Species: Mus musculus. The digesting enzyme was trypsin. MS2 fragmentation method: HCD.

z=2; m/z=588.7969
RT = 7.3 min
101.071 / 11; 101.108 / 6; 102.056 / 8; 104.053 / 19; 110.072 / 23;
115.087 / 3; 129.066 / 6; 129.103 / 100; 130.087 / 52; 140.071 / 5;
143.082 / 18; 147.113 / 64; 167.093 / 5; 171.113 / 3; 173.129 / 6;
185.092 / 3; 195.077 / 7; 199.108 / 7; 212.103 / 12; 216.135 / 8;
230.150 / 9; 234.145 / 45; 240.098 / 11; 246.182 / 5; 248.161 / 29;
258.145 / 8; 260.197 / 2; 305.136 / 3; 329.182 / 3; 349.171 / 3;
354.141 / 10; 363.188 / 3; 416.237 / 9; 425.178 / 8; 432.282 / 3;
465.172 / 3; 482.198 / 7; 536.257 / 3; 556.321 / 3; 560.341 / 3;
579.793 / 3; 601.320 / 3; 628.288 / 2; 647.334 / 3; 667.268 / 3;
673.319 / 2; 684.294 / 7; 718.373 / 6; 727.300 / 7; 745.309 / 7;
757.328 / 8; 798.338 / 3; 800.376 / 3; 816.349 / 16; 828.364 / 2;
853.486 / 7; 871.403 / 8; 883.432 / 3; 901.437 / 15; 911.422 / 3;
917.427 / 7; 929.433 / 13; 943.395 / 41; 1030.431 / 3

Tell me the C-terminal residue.
Residue: lysine (K).

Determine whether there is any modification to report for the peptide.
No modifications to list.

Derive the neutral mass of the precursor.
Computed: 1175.579 Da. Method: (m/z − 1.00728) × 2.

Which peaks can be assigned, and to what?
147.113: y_1 +K
248.161: y_2 +T
432.282: y_4 +AI
416.237: y_7 2+ +QRD
745.309: b_6
816.349: b_7 +A
929.433: b_8 +I
129.103: y_1-H2O
130.087: y_1-NH3
230.150: y_2-H2O
727.300: b_6-H2O
798.338: b_7-H2O
911.422: b_8-H2O
102.056: a_1
901.437: a_8
579.793: precursor-H2O 2+
101.071: immonium Q
101.108: immonium K

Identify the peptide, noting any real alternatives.
1. ETDQRDAITK 0.95
2. ETDRQDAITK 0.05
The order of two neighbouring residues is in doubt.

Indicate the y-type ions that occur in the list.
y1, y2, y4 and y7.

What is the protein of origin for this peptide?
Formin-binding protein 1 (Fnbp1, Q80TY0), residues 427 to 436.